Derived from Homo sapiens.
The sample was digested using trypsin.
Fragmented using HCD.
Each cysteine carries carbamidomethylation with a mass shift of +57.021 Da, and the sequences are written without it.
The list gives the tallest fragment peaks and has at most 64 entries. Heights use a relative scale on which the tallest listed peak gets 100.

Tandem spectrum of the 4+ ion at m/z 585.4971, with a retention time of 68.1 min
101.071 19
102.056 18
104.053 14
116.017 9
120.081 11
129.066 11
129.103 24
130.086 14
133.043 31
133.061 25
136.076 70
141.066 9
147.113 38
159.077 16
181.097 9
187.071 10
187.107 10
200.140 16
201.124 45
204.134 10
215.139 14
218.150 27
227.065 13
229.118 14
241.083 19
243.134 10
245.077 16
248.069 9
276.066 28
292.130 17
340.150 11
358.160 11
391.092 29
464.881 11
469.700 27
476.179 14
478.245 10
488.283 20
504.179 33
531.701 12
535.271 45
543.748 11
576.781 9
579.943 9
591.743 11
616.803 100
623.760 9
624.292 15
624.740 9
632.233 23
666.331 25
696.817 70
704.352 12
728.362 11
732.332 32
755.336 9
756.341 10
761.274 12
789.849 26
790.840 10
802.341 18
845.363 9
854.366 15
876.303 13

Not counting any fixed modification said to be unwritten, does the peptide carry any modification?
Modifications to report: none.

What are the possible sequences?
DCDLQEDACYNCGRGGHIAK, probability 99%

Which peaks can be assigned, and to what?
101.07 (imm Q), 102.06 (imm E), 129.10 (y1-H2O), 130.09 (y1-NH3), 133.04 (imm C(cam)), 136.08 (imm Y), 147.11 (y1), 159.08 (internal-DA-CO), 187.07 (internal-DA), 200.14 (y2-H2O), 201.12 (y2-NH3), 218.15 (y2), 227.07 (internal-ED-H2O), 229.12 (internal-DL), 245.08 (internal-ED), 248.07 (a2), 276.07 (b2), 391.09 (b3), 464.88 (y12^3), 476.18 (a4), 478.25 (y9^2), 504.18 (b4), 535.27 (y10^2), 616.80 (y11^2), 632.23 (b5), 696.82 (y12^2), 732.33 (y13^2), 761.27 (b6), 789.85 (y14^2), 845.36 (y15-H2O^2), 854.37 (y15^2), 876.30 (b7)

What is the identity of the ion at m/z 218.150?
The peak at m/z 218.150 is y2: the last 2 residues (AK), charge 1+.

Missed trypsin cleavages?
1; cleavage was missed after R14.